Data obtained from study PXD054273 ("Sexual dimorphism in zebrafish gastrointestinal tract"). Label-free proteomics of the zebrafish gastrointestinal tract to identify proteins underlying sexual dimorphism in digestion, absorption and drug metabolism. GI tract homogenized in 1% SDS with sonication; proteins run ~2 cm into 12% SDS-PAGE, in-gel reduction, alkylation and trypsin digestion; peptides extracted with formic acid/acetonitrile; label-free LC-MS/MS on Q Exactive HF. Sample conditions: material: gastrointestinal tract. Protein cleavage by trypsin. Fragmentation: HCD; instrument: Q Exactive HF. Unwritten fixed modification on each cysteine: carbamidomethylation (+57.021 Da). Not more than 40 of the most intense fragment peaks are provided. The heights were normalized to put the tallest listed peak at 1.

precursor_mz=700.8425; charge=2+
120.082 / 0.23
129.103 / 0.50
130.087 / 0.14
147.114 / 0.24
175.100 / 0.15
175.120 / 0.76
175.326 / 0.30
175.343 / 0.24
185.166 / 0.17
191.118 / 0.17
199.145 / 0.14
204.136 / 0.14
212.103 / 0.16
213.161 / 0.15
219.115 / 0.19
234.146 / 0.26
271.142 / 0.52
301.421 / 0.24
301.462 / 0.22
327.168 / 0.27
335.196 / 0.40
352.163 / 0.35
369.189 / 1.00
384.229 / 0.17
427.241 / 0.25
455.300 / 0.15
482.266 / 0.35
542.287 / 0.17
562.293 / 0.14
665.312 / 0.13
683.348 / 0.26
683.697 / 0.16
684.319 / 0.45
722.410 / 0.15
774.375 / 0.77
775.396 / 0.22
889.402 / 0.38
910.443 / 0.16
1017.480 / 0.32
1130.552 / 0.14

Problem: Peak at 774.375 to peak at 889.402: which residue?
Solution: Gap: 115.027 | Match: aspartate (D) | Residue mass: 115.027

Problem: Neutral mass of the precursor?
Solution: With 1.00728 as the proton mass, (m/z − 1.00728) × 2 = 1399.670 Da.

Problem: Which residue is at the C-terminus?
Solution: Arginine, i.e. R.

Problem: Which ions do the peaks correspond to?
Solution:
* 175.120 = y1
* 562.293 = y5
* 774.375 = y7
* 889.402 = y8
* 1017.480 = y9
* 1130.552 = y10
* 271.142 = b3
* 384.229 = b4
* 910.443 = b9
* 129.103 = a2

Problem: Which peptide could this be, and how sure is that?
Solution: GVNLQDPDAQSTR - 99%

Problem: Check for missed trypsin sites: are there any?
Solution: No, none.

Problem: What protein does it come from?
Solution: Ras-related protein Rab-5B isoform X1 (rab5b, A0AB32TXV7), residues 197 to 209.

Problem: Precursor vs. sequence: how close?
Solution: The m/z calculates to 700.8419, so the error is +0.9 ppm.

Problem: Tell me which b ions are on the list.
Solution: b3, b4 and b9.